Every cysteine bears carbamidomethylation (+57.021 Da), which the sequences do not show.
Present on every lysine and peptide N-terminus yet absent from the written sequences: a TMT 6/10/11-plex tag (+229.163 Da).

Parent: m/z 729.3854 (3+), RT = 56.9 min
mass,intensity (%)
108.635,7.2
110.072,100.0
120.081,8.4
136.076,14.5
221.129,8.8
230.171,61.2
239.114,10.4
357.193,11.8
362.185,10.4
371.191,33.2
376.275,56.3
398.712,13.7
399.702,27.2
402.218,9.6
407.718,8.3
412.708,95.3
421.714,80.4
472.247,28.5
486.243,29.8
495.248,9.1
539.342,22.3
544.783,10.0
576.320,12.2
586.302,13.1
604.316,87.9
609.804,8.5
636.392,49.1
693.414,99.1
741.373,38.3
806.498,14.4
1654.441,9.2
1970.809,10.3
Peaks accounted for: imm H = 110.072, imm F = 120.081, imm Y = 136.076, intact tag = 230.171, int. TH = 239.114, b(5)-H2O^2+ = 362.185, b(5)^2+ = 371.191, y(1) = 376.275, b(2) = 402.218, b(6)-H2O^2+ = 412.708, b(6)^2+ = 421.714, b(7)-H2O^2+ = 486.243, b(7)^2+ = 495.248, y(2) = 539.342, b(8)^2+ = 544.783, a(4) = 576.320, b(4)-H2O = 586.302, b(4) = 604.316, y(3) = 636.392, y(4) = 693.414, b(5) = 741.373, y(5) = 806.498
ID: GDTTHTFVEYLGPYK
Certainty: near certain
Other possibilities: none close
Elemental formula: C96[13C]8H154N20[15N]2O29
Mass error: -5.4 ppm
Share of listed intensity explained: 87%
Cleavages seen: 11 of 14
Neutral mass: 2185.134 Da
Specificity: one end was not made by the enzyme
Order not fixed by the main ion series: G1-D2, E9-Y10

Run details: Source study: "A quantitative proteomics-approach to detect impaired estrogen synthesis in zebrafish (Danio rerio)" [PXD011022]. Sample from Danio rerio. Sample details: material: liver; time: 21 days exposure. Proteins were proteolysed with trypsin. These spectra were measured on Q Exactive.